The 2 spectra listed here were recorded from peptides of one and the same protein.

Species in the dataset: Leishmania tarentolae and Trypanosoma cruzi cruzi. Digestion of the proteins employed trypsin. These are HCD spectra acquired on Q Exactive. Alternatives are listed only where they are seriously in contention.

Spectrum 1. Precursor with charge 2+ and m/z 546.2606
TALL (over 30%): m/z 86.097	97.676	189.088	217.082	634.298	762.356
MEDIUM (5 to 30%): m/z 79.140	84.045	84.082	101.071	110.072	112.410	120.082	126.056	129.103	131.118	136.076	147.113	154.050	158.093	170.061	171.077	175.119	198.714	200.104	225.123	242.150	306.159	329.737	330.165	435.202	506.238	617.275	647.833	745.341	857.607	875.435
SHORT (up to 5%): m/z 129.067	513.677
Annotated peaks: 175.119 = y1 +R; 306.159 = y2 +M; 435.202 = y3 +E; 506.238 = y4 +A; 634.298 = y5 +Q; 762.356 = y6 +Q; 875.435 = y7 +L; 217.082 = b2 +SE; 330.165 = b3 +L; 158.093 = y1-NH3; 617.275 = y5-NH3; 189.088 = a2; 200.104 = int(QA); 242.150 = int(LQ); 84.045 = imm. E-H2O; 86.097 = imm. L/I; 101.071 = imm. Q
Sequence: SELQQAEMR
ID confidence: confident

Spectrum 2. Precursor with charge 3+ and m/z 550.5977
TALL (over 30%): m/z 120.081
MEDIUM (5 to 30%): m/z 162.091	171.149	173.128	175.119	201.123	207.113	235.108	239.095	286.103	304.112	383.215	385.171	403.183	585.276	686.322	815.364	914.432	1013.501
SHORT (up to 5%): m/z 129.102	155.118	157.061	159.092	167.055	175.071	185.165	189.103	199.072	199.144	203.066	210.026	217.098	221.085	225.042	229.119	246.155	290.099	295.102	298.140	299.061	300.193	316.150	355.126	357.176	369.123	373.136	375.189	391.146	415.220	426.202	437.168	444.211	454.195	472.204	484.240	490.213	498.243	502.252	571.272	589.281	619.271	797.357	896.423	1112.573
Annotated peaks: 175.119 = y1 +R; 246.155 = y2 +A; 383.215 = y3 +H; 498.243 = y4 +D; 585.276 = y5 +S; 686.322 = y6 +T; 815.364 = y7 +E; 914.432 = y8 +V; 1013.501 = y9 +V; 1112.573 = y10 +V; 235.108 = b2 +FS; 437.168 = b4 +SD; 797.357 = y7-H2O; 896.423 = y8-H2O; 217.098 = b2-H2O; 619.271 = b6-H2O; 207.113 = a2; 157.061 = int(SS-H2O); 171.149 = int(VV-CO); 173.128 = int(TV-CO); 175.071 = int(SS); 199.144 = int(VV); 201.123 = int(TV); 203.066 = int(SD); 229.119 = int(VE); 286.103 = int(SDT-H2O); 290.099 = int(SSD); 298.140 = int(DTV-H2O); 300.193 = int(TVV); 304.112 = int(SDT); 316.150 = int(DTV); 391.146 = int(SSDT); 403.183 = int(SDTV); 415.220 = int(DTVV); 120.081 = imm. F
Sequence: FSSDTVVVETSDHAR
ID confidence: confident

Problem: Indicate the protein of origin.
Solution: Major vault protein (LtaPh_0500700, A0A640KE01, Leishmania tarentolae).

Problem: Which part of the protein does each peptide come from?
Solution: FSSDTVVVETSDHAR (514-528), SELQQAEMR (718-726).

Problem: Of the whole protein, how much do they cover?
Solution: Of 833 residues, they cover 24 (3%).